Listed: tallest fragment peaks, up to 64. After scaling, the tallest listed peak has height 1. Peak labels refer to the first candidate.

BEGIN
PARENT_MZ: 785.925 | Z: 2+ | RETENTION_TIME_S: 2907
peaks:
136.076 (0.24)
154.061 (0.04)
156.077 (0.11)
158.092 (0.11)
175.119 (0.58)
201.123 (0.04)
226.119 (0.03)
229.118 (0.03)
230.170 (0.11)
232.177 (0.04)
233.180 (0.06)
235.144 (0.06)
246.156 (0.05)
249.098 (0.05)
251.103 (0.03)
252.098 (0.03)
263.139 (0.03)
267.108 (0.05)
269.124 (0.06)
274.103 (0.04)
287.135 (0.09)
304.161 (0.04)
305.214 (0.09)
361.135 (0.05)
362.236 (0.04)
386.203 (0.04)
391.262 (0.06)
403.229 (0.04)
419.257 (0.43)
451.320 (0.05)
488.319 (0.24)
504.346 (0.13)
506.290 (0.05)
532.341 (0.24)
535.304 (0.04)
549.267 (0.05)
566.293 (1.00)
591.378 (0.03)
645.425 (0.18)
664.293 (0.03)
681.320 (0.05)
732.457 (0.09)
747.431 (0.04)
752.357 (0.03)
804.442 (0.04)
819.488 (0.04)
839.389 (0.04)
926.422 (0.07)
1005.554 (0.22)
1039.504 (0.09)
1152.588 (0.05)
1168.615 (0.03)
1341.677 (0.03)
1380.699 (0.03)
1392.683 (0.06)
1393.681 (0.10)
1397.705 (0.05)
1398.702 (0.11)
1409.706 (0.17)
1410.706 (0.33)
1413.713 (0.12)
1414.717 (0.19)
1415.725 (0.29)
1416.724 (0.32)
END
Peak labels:
| m/z | ion |
|---|---|
| 136.08 | immonium Y |
| 158.09 | y1-NH3 |
| 175.12 | y1 |
| 201.12 | int LS |
| 229.12 | int VE |
| 235.14 | int YV-CO |
| 263.14 | int YV |
| 274.10 | int SAD |
| 287.14 | y2-NH3 |
| 304.16 | y2 |
| 305.21 | tag ion |
| 361.14 | int SSAD |
| 386.20 | y3-NH3 |
| 391.26 | a1 |
| 403.23 | y3 |
| 419.26 | b1 |
| 504.35 | a2 |
| 532.34 | b2 |
| 549.27 | y4-NH3 |
| 566.29 | y4 |
| 645.43 | b3 |
| 664.29 | y5-NH3 |
| 681.32 | y5 |
| 732.46 | b4 |
| 752.36 | y6 |
| 819.49 | b5 |
| 839.39 | y7 |
| 926.42 | y8 |
| 1005.55 | b7 |
| 1039.50 | y9 |
| 1152.59 | y10 |
| 1168.62 | b8 |
Likeliest peptide: (+304.21)-NILSSADYVER
Match confidence: firm
Modifications: a TMTpro tag on the N-terminus
Calculated monoisotopic mass: 1569.8323 Da
Explained intensity: 59%
Cleavages seen: 10 of 10
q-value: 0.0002
Order taken from the database: none

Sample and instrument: The analysed material came from Rattus norvegicus. Conditions of this sample: material: whole brain. The digesting enzyme was trypsin. Which instrument and fragmentation? Orbitrap Fusion and HCD.